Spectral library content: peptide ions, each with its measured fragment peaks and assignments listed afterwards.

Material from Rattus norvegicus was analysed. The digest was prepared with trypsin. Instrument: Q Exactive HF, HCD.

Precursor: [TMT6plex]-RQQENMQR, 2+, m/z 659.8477
101.071 [2.3] Imm-Q
110.071 [6.7]
112.087 [4.9] Imm-R-NH3
113.071 [2.7]
115.087 [2.0]
158.092 [3.4] y1-NH3+
173.150 [2.3]
175.119 [28.6] y1+
176.159 [2.8]
186.087 [1.8]
218.386 [13.2]
230.171 [15.7] whole tag
241.370 [1.8]
247.197 [3.5]
248.181 [2.4]
286.150 [2.7] y2-NH3+
303.178 [2.2] y2+
303.221 [2.1]
304.299 [3.3]
344.250 [6.6]
376.276 [5.8]
386.270 [7.8] b1+
505.319 [3.4]
548.267 [8.7] y4+
549.258 [2.0]
572.788 [5.9] b7++
577.317 [2.3]
581.294 [3.1]
581.795 [9.6]
595.326 [8.2]
607.839 [1.9]
618.386 [2.6]
620.819 [2.3]
627.386 [65.1]
627.474 [1.1]
629.833 [20.5]
638.341 [2.1]
638.834 [7.4]
642.379 [4.2] b3+
642.828 [8.6]
643.320 [3.0]
650.844 [10.4] prec-H2O++
651.334 [100.0] prec-NH3++
651.463 [3.0]
677.301 [2.9] y5+
771.431 [6.5] b4+
840.544 [2.3]
933.413 [4.7] y7+
988.518 [3.1]
1017.523 [2.5]
1096.624 [3.8]
1097.630 [3.9]
1116.577 [3.0] a7+
1143.557 [3.7]
1144.560 [7.1] b7+
1147.536 [2.5]
1160.570 [3.1]
1161.596 [6.7]
1162.584 [7.3]
Estimated confidence: strong, 95%

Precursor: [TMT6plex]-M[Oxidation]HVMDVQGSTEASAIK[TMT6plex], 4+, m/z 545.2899
101.071 [4.9] Imm-Q
102.055 [16.6] Imm-E
104.053 [3.3] Imm-M
110.072 [71.7] Imm-H
120.081 [14.8]
133.043 [4.9]
136.076 [8.9]
157.134 [4.5]
159.076 [5.7]
159.091 [5.0]
169.097 [3.3]
175.119 [5.8]
183.077 [2.9]
212.103 [4.0]
216.712 [7.5]
216.736 [13.5]
217.003 [2.9]
230.171 [28.6] whole tag
231.097 [3.8]
237.169 [6.7]
241.093 [3.0]
245.183 [3.7] y2++
248.181 [30.4]
294.163 [3.4]
307.171 [5.4] b3++
321.690 [3.8]
367.229 [10.4]
375.273 [3.7]
376.276 [100.0] y1+
398.205 [4.7]
430.205 [23.4] b5++
433.297 [22.2]
434.239 [4.1]
447.311 [3.5]
463.308 [5.7]
465.743 [4.5]
472.329 [3.7] y2-NH3+
473.330 [67.4]
475.555 [3.9]
479.738 [11.1] b6++
480.315 [3.8]
488.253 [6.5]
489.361 [58.8] y2+
491.303 [6.5]
504.334 [6.4]
505.326 [7.0]
506.319 [4.2]
514.268 [6.0] b2+
523.335 [10.8]
524.963 [3.3]
525.302 [19.3]
527.325 [4.2]
529.770 [3.2]
532.368 [3.2]
538.964 [13.0]
560.401 [17.2] y3+
569.822 [3.3]
572.280 [15.4] b8++
576.863 [3.8]
577.330 [4.4]
587.314 [9.2]
589.391 [3.0]
593.399 [13.9]
605.342 [20.9]
606.789 [12.0] b9-H2O++
610.376 [3.0]
613.333 [5.1] b3+
615.795 [4.0] b9++
640.895 [8.1]
642.374 [3.8]
643.375 [4.0]
644.381 [7.1]
645.375 [5.9]
646.400 [3.1]
647.426 [19.8] y4+
647.891 [4.8]
648.306 [10.7]
648.412 [5.3]
652.350 [4.0]
657.306 [6.8] b10-H2O++
657.816 [4.9]
661.883 [27.2]
674.377 [2.9]
674.714 [6.6]
688.365 [3.0]
700.452 [2.9] y5-H2O+
711.419 [30.2]
716.911 [3.0]
718.468 [6.8] y5+
721.834 [4.0] b11-H2O++
730.843 [7.1] b11++
757.438 [3.0]
776.424 [3.0]
777.424 [4.6]
784.951 [12.2]
800.870 [3.9] b13-H2O++
859.399 [5.9] b5+
958.463 [7.6] b6+
959.478 [3.1]
1086.528 [4.4] b7+
Estimated confidence: very strong, 99%